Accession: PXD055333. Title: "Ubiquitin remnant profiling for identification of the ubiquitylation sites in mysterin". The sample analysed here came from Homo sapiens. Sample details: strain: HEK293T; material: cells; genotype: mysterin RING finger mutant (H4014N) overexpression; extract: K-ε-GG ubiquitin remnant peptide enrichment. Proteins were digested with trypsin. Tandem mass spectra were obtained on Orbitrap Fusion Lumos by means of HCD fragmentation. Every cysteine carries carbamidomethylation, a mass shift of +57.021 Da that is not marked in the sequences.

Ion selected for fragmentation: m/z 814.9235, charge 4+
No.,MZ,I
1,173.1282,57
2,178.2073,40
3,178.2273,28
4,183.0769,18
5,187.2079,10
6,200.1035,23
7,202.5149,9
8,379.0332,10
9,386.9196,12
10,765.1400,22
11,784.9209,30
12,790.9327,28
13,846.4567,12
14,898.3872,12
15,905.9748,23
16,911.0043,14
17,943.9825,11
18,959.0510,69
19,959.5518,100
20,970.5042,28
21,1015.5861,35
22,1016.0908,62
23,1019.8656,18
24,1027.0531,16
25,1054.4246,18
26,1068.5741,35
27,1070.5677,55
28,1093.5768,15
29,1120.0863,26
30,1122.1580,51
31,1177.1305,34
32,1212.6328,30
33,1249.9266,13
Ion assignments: a2+ at 173.1282, y19++ at 1070.5677, y21++ at 1177.1305, y22++ at 1212.6328, y15++ at 784.9209, y17++ at 970.5042, y20++ at 1120.0863, y16++ at 905.9748, y18++ at 1027.0531, y11+ at 1093.5768, y23+++ at 846.4567
Potential peptides:
1. SIFGEDALANVSIEK(gg)PIHQGPDAAVTGHIR [probable, 90%]
Modified residues: a diglycine remnant of ubiquitin on K15 | Elemental formula: C142H226N42O46 | Intensity explained: 34% | Bonds covered: 10 of 29 | Protein: Coatomer subunit beta (COPB1, P53618) | Measured neutral mass: 3255.665 Da